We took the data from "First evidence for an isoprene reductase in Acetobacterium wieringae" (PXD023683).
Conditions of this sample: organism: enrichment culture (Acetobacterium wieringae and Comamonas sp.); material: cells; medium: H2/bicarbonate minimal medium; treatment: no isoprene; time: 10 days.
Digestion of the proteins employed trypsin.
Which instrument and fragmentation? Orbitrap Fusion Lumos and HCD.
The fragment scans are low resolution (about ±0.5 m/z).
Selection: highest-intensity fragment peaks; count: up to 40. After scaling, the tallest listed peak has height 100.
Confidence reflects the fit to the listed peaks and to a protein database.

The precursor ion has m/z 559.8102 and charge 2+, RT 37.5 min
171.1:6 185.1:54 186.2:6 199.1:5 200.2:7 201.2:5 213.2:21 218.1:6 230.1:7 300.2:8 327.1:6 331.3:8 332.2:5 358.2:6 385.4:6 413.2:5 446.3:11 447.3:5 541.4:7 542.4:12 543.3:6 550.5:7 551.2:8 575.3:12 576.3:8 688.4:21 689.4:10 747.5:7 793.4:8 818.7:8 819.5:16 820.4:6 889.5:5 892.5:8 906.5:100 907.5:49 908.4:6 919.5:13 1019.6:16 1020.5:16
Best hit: VLSMLEDLAK 0.99
Molecular formula: C49H87N11O16S | Calculated mass: 1117.6053 Da | Bonds covered: 8 of 9 | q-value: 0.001 | Observed mass: 1117.606 Da
Explained peaks:
171.1 6 unknown
185.1 54 a(2)
186.2 6 unknown
199.1 5 unknown
200.2 7 y(2)-H2O
201.2 5 unknown
213.2 21 b(2)
218.1 6 y(2)
230.1 7 unknown
300.2 8 b(3)
327.1 6 unknown
331.3 8 y(3)
332.2 5 unknown
358.2 6 unknown
385.4 6 unknown
413.2 5 b(4)-H2O
446.3 11 y(4)
447.3 5 unknown
541.4 7 unknown
542.4 12 unknown
543.3 6 unknown
550.5 7 unknown
551.2 8 unknown
575.3 12 y(5)
576.3 8 unknown
688.4 21 y(6)
689.4 10 y(6) M+1
747.5 7 unknown
793.4 8 unknown
818.7 8 unknown
819.5 16 y(7)
820.4 6 y(7) M+1
889.5 5 y(8)-NH3
892.5 8 unknown
906.5 100 y(8)
907.5 49 y(8) M+1
908.4 6 unknown
919.5 13 unknown
1019.6 16 y(9)
1020.5 16 unknown